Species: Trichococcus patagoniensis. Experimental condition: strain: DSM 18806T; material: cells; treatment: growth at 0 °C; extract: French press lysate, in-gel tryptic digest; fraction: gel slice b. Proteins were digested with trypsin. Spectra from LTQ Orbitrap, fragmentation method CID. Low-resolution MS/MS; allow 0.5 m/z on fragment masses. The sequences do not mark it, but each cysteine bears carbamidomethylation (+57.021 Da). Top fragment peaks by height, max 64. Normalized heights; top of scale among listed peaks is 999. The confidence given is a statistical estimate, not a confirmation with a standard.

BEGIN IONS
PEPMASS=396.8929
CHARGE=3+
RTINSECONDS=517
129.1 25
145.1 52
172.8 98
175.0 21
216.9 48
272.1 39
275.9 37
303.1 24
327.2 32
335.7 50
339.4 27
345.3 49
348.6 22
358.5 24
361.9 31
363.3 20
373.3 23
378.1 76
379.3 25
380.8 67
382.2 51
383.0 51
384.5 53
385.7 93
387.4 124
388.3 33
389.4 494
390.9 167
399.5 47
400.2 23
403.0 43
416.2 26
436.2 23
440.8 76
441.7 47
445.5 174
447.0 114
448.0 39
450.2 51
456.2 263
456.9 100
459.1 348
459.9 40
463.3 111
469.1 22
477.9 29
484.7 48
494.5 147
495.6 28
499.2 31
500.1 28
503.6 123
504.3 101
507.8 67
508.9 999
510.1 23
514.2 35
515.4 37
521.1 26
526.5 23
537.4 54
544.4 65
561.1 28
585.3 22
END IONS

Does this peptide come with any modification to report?
No modifications to list.

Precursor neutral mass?
Taking the proton mass 1.00728 off the m/z and then multiplying by 3 gives 1187.657 Da.

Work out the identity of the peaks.
303.1: y2+; 459.1: y7++; 508.9: y8++; 272.1: b3+; 390.9: precursor-H2O+++

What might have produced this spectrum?
TAVLDKEEKR
Confidence: confident

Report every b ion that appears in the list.
b3.

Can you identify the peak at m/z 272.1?
The signal at m/z 272.1 is annotated b3+: the first 3 residues (TAV), charge 1+.

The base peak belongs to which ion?
For m/z 508.9, the assignment is y8++: the last 8 residues (VLDKEEKR), charge 2+.

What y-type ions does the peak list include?
y2, y7 and y8.